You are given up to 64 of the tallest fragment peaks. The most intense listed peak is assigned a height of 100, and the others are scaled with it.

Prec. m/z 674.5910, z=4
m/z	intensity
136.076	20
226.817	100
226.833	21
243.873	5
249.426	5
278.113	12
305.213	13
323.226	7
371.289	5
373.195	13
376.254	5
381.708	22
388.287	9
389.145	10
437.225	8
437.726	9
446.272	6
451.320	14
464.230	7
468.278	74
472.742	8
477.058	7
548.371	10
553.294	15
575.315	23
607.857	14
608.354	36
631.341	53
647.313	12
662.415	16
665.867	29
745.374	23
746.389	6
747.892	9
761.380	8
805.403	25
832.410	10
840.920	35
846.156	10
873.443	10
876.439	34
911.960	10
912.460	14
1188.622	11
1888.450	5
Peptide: (tmtpro)-YYNQAAADDDK(tmtpro)AADEAVTR - confident, 99%
Mods: a TMTpro tag on the N-terminus and a TMTpro tag on K11 | Theoretical neutral mass: 2694.3382 Da | Mass error: -1.2 ppm | Explained intensity: 45% | Bond coverage: 11 of 18 | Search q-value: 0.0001 | Observed mass: 2694.335 Da | Order not shown by the fragments: N3-Q4, D9-K11, A13-D14, A16-R19
Interpreted peaks:
* 136.08 = Y immonium
* 278.11 = YN internal
* 305.21 = tag ion
* 446.27 = y4+
* 468.28 = b1+
* 575.32 = y5+
* 631.34 = b2+
* 747.89 = y11++
* 761.38 = y7+
* 805.40 = y12++
* 832.41 = y8+
* 840.92 = y13++
* 873.44 = b4+
* 876.44 = y14++
* 911.96 = y15++
* 912.46 = y15++ 13C

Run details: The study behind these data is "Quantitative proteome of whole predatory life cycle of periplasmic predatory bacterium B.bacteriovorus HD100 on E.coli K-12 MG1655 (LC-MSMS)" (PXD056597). The sample derives from Bdellovibrio bacteriovorus HD100. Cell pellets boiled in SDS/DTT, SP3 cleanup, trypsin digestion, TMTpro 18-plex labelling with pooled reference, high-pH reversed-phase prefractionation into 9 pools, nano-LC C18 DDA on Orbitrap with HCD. Sample details: strain: HD100 and K-12 MG1655; material: cell pellet; genotype: wild type; medium: Ca/HEPES buffer. Digestion enzyme: trypsin. Which instrument? Orbitrap Fusion Lumos.